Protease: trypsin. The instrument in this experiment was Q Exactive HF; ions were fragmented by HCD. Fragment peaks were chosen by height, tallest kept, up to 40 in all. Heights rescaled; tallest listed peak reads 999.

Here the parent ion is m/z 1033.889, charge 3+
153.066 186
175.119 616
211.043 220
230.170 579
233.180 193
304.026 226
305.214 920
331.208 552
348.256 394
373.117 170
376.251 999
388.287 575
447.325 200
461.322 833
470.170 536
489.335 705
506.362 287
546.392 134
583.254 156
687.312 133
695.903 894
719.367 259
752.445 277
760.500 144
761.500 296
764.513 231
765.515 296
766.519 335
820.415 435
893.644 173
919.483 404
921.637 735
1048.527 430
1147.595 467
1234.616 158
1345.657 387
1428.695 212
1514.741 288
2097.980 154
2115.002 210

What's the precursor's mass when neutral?
In daltons, 3098.645, from (m/z − 1.00728) × 3.

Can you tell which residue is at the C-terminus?
That is arginine (R).

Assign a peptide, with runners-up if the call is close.
* (+304.21)-ALK(+304.21)PPC(+57.02)DLSM(+15.99)QSVEVTGTTEGVR, probability 90%

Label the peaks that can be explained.
175.119 (y1) | 331.208 (y3) | 719.367 (y7) | 820.415 (y8) | 919.483 (y9) | 1048.527 (y10) | 1147.595 (y11) | 1234.616 (y12) | 376.251 (b1) | 489.335 (b2) | 921.637 (b3) | 461.322 (b3 2+) | 695.903 (b7 2+) | 752.445 (b8 2+) | 1345.657 (y13-NH3) | 2115.002 (y20-CH4SO) | 348.256 (a1) | 893.644 (a3) | 373.117 (internal-PC(+57.02)D) | 470.170 (internal-PPC(+57.02)D) | 546.392 (internal-LK(+304.21)) | 583.254 (internal-PPC(+57.02)DL) | 305.214 (whole tag)

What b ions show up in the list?
b1, b2, b3, b7 and b8.